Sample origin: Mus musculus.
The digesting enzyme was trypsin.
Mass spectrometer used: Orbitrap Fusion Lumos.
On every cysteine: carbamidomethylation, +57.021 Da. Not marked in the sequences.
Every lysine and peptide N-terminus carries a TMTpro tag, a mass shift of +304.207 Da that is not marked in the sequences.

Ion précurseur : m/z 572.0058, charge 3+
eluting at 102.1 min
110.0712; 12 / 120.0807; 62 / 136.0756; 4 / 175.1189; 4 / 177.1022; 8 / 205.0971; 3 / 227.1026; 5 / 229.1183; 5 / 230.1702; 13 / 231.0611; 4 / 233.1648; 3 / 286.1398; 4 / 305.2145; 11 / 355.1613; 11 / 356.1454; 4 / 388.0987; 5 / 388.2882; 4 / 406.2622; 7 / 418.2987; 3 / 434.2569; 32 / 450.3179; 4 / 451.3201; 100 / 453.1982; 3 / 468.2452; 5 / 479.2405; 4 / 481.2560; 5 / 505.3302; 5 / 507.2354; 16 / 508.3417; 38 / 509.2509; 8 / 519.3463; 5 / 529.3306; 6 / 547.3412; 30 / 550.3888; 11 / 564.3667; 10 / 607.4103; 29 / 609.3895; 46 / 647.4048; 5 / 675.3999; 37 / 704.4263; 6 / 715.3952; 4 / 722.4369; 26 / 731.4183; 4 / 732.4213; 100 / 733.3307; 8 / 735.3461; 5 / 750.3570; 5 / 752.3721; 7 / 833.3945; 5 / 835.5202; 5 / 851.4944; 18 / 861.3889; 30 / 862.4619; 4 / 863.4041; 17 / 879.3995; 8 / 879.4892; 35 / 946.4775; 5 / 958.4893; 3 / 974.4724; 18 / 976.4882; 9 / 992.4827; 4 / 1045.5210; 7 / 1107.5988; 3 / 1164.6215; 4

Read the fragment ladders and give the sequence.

Precursor neutral mass is 1712.996 Da (m/z 572.0058, charge state 3+).

In the y series, reading runs from the C-terminus and begins at water plus a proton (19.018):
y1 451.3201: +432.3023 = K(+304.21)
y2 550.3888: +99.0687 = V
y3 607.4103: +57.0215 = G
y4 722.4369: +115.0266 = D
y5 835.5202: +113.0833 = L/I
Remainder from the last y ion to MH+: 878.48 = a gap, not read here

b series (read from the N-terminus; start 1.007, a proton):
b1 434.2569: +433.2496 = E with the terminal +304.21
b2 547.3412: +113.0843 = L/I
b3 675.3999: +128.0587 = Q
b4 732.4213: +57.0214 = G
b5 879.4892: +147.0679 = F
b7 1107.5988: +228.1096 = a gap (could be D + L/I, or E + V, or M + P, in either order)
b8 1164.6215: +57.0227 = G
Spacing between the final b ion and MH+ minus water: 531.37 = a gap (could be K(+304.21) + V, in either order)

The matched peptide reads ELQGFLDGVK and has a calculated mass of 1712.996 Da. The masses do not tell L from I, so that choice is not read from the ladders.

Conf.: 99%
Annotation: 451.3201 y1; 550.3888 y2; 607.4103 y3; 722.4369 y4; 835.5202 y5; 434.2569 b1; 547.3412 b2; 675.3999 b3; 732.4213 b4; 879.4892 b5; 1107.5988 b7; 1164.6215 b8; 704.4263 y4-H2O; 529.3306 b2-H2O; 715.3952 b4-NH3; 862.4619 b5-NH3; 406.2622 a1; 519.3463 a2; 647.4048 a3; 851.4944 a5; 177.1022 int GF-CO; 205.0971 int GF; 229.1183 int LD; 286.1398 int LDG; 120.0807 immonium F; 305.2145 whole tag